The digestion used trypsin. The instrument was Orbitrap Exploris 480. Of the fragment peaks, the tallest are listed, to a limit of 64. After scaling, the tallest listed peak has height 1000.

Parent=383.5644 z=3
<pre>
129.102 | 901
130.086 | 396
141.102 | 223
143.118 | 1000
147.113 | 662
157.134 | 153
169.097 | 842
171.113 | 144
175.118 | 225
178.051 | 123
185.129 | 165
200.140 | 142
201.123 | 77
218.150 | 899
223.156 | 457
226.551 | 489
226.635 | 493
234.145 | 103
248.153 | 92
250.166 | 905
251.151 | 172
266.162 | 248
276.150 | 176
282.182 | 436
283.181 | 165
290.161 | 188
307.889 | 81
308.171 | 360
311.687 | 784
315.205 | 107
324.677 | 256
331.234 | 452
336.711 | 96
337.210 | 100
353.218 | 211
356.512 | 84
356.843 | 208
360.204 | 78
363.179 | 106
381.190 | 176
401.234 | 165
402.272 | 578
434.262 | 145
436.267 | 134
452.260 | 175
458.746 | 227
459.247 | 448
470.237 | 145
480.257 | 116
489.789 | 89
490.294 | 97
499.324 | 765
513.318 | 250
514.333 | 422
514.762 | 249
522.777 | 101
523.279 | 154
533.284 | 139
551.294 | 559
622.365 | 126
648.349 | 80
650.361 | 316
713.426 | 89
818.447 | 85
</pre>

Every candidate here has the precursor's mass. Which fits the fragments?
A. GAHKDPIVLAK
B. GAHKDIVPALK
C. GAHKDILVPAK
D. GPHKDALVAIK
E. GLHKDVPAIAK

(E)
Count the b and y ions that match: 4 for A, 3 for B, 3 for C, 3 for D and 15 for E.

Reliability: near certain, 99%
Assigned peaks: 129.10 -> y1-H2O, 130.09 -> y1-NH3, 141.10 -> int(PA-CO), 143.12 -> a2, 147.11 -> y1, 157.13 -> int(AI-CO), 169.10 -> int(PA), 171.11 -> b2, 185.13 -> int(AI), 200.14 -> y2-H2O, 201.12 -> y2-NH3, 218.15 -> y2, 223.16 -> int(LH-CO), 250.17 -> y5^2, 251.15 -> int(LH), 266.16 -> int(HK), 276.15 -> b5^2, 282.18 -> int(PAI), 290.16 -> b3-H2O, 308.17 -> b3, 331.23 -> y3, 353.22 -> int(PAIA), 381.19 -> int(HKD), 402.27 -> y4, 436.27 -> b4, 480.26 -> int(HKDV), 489.79 -> y9^2, 490.29 -> y9^2 13C, 499.32 -> y5, 533.28 -> b5-H2O, 551.29 -> b5, 622.37 -> a6, 650.36 -> b6, 713.43 -> y7, 818.45 -> b8